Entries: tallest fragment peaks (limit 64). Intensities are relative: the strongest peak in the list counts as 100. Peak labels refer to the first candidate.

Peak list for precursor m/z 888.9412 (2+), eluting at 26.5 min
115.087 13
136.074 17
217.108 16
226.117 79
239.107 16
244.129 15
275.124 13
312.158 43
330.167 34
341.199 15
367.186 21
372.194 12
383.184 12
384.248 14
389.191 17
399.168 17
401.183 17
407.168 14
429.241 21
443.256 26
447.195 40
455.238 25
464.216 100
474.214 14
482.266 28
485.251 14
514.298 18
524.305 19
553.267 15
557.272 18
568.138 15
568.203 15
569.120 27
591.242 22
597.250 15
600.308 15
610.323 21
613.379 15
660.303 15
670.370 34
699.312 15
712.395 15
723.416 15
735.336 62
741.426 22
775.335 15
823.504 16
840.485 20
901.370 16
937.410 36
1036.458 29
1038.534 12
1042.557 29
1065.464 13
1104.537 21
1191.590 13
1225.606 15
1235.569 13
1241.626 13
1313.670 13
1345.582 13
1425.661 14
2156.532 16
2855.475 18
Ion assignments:
* 239.107 = y2 +YG
* 464.216 = y4 +PQ
* 735.336 = y7 +PSS
* 937.410 = y9 +SD
* 1036.458 = y10 +V
* 1235.569 = y12 +QA
* 330.167 = b3 +LSE
* 443.256 = b4 +L
* 670.370 = b6 +VQ
* 741.426 = b7 +A
* 840.485 = b8 +V
* 1042.557 = b10 +SD
* 1313.670 = b13 +PSS
* 447.195 = y4-NH3
* 312.158 = b3-H2O
* 524.305 = b5-H2O
* 723.416 = b7-H2O
* 226.117 = int. PQ
* 389.191 = int. PQY
* 429.241 = int. SELV
* 660.303 = int. PSSPQY
* 136.074 = imm(Y)
Peptide matches:
1) LSELVQAVSDPSSPQYG	99%
PTMs: none | Molecular formula: C77H121N19O29 | Calculated monoisotopic mass: 1775.8578 Da | Mass error: +5.7 ppm | Explained intensity: 51% | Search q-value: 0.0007 | Protein match: Tripeptidyl-peptidase 1 (TPP1, O14773) | Residues: 61-77 | Residues the ladder does not order: L1-E3, S9-D10, P11-S13, P14-Q15, Y16-G17

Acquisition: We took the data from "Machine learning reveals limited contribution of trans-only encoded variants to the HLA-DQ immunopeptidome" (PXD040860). Sample species: Homo sapiens. Conditions of this sample: run type: fraction series; strain: IHW09063; material: HLA-homozygous B lymphoblastoid cells; medium: RPMI with 15% fetal bovine serum and sodium pyruvate; extract: HLA-DQ-bound peptides (SPVL3 antibody affinity eluate); fraction: RP-HPLC fraction 21. Digestion: none; peptides measured without protease treatment. Recorded on TripleTOF 5600.